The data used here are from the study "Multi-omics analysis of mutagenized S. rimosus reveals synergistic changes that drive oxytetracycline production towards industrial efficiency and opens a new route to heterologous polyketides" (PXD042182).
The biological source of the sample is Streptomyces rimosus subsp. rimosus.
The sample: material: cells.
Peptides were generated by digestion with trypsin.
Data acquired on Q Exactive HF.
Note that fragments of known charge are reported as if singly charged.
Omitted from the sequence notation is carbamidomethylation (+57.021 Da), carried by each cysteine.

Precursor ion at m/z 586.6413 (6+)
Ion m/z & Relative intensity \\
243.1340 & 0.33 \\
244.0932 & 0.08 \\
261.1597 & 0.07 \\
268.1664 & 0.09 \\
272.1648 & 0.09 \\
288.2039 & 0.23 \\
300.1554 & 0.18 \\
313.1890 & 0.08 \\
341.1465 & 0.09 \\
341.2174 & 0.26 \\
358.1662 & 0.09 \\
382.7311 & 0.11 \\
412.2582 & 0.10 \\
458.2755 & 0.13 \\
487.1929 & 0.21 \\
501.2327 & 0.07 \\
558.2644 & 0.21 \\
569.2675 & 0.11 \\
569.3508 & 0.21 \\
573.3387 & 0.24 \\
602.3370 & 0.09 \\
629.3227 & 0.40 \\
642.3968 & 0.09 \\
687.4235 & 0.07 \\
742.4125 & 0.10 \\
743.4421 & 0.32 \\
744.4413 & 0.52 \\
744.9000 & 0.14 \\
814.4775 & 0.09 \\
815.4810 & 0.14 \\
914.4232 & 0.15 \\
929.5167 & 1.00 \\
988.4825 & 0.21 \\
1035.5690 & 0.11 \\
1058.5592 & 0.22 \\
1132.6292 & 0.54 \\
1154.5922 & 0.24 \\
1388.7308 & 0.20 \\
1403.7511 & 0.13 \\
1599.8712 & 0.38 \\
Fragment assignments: 382.73: y7^2 | 1035.57: y10 +AAE | 1132.63: y11 +P | 602.34: y12^2 +A | 1403.75: y14 +AE | 1599.87: y16 +PV | 501.23: b6 | 341.15: b4-H2O
First choice: ASEAAAIVLETAPAPAPEPEPVAEAPAAEPAPARPR
Assignment confidence: toss-up, 60%